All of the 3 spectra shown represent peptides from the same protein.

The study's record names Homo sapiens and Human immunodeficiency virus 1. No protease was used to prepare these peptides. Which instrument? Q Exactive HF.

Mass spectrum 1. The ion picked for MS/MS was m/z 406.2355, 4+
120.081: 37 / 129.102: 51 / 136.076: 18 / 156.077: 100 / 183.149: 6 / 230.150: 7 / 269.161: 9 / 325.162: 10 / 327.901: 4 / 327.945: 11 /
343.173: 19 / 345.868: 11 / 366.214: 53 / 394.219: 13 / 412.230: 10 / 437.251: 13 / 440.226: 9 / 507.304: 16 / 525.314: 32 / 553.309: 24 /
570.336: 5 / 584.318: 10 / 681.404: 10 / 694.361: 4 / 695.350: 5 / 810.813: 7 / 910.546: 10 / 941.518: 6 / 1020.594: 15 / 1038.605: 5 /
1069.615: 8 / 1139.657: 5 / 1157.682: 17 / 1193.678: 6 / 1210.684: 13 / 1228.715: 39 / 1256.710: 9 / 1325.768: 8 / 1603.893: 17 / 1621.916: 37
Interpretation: ERGPIKTKQFAPIH
Probability correct: 0.99
Peak assignments:
156.077: y1
269.161: y2
366.214: y3
437.251: y4
584.318: y5
941.518: y8
1069.615: y9
343.173: b3
440.226: b4
553.309: b5
681.404: b6
910.546: b8
1038.605: b9
1256.710: b11
695.350: y6-NH3
412.230: y7-NH3 2+
325.162: b3-H2O
1020.594: b9-H2O
525.314: a5
1228.715: a11
1621.916: precursor
230.150: int. KT
120.081: imm F

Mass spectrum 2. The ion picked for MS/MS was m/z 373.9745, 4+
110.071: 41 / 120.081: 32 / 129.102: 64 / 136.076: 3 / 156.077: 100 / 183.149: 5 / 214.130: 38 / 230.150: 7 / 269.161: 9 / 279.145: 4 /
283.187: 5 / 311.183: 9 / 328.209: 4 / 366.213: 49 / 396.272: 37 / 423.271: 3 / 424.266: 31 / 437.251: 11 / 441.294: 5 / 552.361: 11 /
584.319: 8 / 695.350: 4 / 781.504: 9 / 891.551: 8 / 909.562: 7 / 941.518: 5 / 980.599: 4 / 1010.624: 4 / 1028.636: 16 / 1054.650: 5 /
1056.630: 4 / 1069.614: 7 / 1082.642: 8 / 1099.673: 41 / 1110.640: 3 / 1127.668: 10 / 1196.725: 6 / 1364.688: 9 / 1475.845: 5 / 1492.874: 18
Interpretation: RGPIKTKQFAPIH
Probability correct: 0.99
Peak assignments:
156.077: y1
269.161: y2
366.213: y3
437.251: y4
584.319: y5
941.518: y8
1069.614: y9
214.130: b2
311.183: b3
424.266: b4
552.361: b5
781.504: b7
909.562: b8
1056.630: b9
1127.668: b10
695.350: y6-NH3
891.551: b8-H2O
1110.640: b10-NH3
283.187: a3
396.272: a4
1028.636: a9
1099.673: a10
1492.874: precursor
230.150: int. KT
110.071: imm H
120.081: imm F

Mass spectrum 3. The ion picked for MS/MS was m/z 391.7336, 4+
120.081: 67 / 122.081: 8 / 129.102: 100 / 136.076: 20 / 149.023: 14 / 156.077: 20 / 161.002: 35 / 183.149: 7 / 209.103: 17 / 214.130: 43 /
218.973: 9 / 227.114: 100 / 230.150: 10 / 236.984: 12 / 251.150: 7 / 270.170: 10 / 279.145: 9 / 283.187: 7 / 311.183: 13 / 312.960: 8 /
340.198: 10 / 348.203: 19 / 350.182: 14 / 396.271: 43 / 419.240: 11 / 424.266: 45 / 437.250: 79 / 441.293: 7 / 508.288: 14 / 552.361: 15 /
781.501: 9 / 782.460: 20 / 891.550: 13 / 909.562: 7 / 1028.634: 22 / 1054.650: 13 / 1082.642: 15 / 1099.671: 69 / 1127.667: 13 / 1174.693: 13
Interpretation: RGPIKTKQFAPIHA
Probability correct: 0.99
Peak assignments:
227.114: y2
340.198: y3
437.250: y4
508.288: y5
214.130: b2
311.183: b3
424.266: b4
552.361: b5
781.501: b7
909.562: b8
1127.667: b10
209.103: y2-H2O
419.240: y4-H2O
891.550: b8-H2O
283.187: a3
396.271: a4
1099.671: a10
782.460: precursor 2+
230.150: int. KT
251.150: int. IH
348.203: int. PIH
120.081: imm F

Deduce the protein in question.
ATP synthase F(1) complex subunit beta, mitochondrial (ATP5F1B, P06576, Homo sapiens).

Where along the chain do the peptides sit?
ERGPIKTKQFAPIH (154-167), RGPIKTKQFAPIH (155-167), RGPIKTKQFAPIHA (155-168).

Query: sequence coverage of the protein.
The peptides cover 15 of the 529 residues, i.e. 3%.